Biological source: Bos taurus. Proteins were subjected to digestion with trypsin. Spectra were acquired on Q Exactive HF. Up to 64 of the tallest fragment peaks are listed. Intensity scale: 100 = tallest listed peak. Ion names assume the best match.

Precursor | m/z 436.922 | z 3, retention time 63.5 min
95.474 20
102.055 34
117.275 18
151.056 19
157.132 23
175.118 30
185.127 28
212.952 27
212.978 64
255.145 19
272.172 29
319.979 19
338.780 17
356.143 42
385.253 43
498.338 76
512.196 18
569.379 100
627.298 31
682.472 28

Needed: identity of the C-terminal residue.
Arginine [R].

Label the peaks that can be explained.
175.118 is y1 +R | 272.172 is y2 +P | 385.253 is y3 +L | 498.338 is y4 +L | 569.379 is y5 +A | 682.472 is y6 +I | 185.127 is b2 +LA | 627.298 is b6 | 255.145 is y2-NH3 | 157.132 is a2 | 356.143 is int. PEE | 102.055 is immonium E

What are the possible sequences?
1. LASPEEIALLPR (high)

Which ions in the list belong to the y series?
y1, y2, y3, y4, y5 and y6.

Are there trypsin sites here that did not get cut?
Zero missed sites.

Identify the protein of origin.
5-formyltetrahydrofolate cyclo-ligase (MTHFS, Q1RMT3), residues 96 to 107.